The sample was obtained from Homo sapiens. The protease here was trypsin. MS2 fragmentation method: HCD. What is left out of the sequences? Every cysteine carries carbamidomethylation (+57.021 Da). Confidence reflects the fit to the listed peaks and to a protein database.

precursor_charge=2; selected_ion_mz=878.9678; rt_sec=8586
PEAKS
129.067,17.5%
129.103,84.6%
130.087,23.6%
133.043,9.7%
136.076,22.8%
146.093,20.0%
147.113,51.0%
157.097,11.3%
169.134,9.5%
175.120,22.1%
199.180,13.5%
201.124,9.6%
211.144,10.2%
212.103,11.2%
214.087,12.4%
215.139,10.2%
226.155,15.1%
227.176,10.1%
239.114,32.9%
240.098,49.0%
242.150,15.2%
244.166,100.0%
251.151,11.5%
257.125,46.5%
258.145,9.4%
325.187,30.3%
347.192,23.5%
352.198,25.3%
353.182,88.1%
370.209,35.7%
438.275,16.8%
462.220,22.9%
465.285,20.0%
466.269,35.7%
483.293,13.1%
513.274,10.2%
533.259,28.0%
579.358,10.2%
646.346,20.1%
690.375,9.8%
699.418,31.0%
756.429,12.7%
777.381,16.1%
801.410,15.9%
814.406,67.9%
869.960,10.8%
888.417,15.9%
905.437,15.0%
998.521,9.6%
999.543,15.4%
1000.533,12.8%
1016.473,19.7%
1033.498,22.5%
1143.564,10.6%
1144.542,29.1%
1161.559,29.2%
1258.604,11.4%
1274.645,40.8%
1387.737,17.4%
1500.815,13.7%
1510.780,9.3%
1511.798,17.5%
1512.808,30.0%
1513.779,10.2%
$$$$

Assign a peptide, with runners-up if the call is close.
QQLLLQQQMLADAEK
Probability: 0.99
Next best: n/a

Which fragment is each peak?
147.113  y1 +K
347.192  y3 +AE
462.220  y4 +D
533.259  y5 +A
646.346  y6 +L
777.381  y7 +M
905.437  y8 +Q
1033.498  y9 +Q
1161.559  y10 +Q
1274.645  y11 +L
1387.737  y12 +L
1500.815  y13 +L
257.125  b2 +QQ
370.209  b3 +L
483.293  b4 +L
129.103  y1-H2O
130.087  y1-NH3
258.145  y2-H2O
888.417  y8-NH3
1016.473  y9-NH3
1144.542  y10-NH3
239.114  b2-H2O
240.098  b2-NH3
352.198  b3-H2O
353.182  b3-NH3
465.285  b4-H2O
466.269  b4-NH3
579.358  b5-NH3
869.960  precursor-H2O++
199.180  LL-CO internal
227.176  LL internal
242.150  QL internal

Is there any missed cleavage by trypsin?
Zero missed sites.

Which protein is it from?
Mastermind-like protein 2 (MAML2, Q8IZL2), residues 769 to 783.

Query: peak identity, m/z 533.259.
m/z 533.259 = y5; the last 5 residues (ADAEK), charge 1+.